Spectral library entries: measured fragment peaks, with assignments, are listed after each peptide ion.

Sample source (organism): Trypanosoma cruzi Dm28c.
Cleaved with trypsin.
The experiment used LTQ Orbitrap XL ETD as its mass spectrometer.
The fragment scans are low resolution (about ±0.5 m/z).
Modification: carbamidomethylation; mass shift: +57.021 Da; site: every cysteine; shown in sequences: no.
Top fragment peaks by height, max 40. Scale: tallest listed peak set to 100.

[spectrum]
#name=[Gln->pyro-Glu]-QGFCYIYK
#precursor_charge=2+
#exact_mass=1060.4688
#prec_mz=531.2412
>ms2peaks
221.05 (28)
274.17 (20)
294.15 (26) <y4++>
310.20 (86) <y2+>
333.14 (33)
338.16 (22)
349.15 (20)
376.16 (31)
377.15 (69)
378.14 (28)
385.16 (26)
395.18 (23)
397.27 (30)
400.17 (21)
411.11 (22)
412.16 (20)
423.39 (51) <y3+>
444.17 (42)
445.18 (46)
447.32 (31) <y6++>
448.27 (22)
454.32 (35)
455.26 (25)
467.20 (23)
476.15 (43) <b4+>
484.48 (24)
485.25 (51)
486.39 (57)
487.26 (30)
495.24 (36)
496.16 (28)
497.13 (26)
501.94 (29)
503.12 (50)
504.30 (30)
586.36 (100) <y4+>
587.37 (21) <y4+ iso1>
746.55 (22)
752.28 (48) <b6+>
915.38 (56) <b7+>
Probability: 99%

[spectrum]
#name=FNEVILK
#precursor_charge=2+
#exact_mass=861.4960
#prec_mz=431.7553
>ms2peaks
147.08 (19) <y1+>
208.94 (30)
210.92 (15)
217.06 (13)
245.08 (15) <b2-NH3+>
260.16 (27) <y2+>
262.10 (36) <b2+>
277.10 (18)
278.07 (15)
293.18 (16)
298.16 (11)
318.87 (35)
320.95 (76)
340.89 (19)
342.02 (14)
343.04 (46)
344.04 (20)
345.08 (29)
353.88 (14)
354.93 (17)
373.26 (36) <y3+>
374.27 (18)
385.18 (14)
386.12 (18)
387.11 (12)
391.28 (14) <b3+>
396.25 (19)
397.28 (13)
400.31 (17)
403.22 (21)
404.19 (18)
445.29 (19)
472.39 (29) <y4+>
473.30 (20)
586.41 (21)
601.42 (100) <y5+>
602.42 (28) <y5+ iso1>
699.45 (22) <b6-NH3+>
715.47 (40) <y6+>
716.47 (16)
Probability: 99%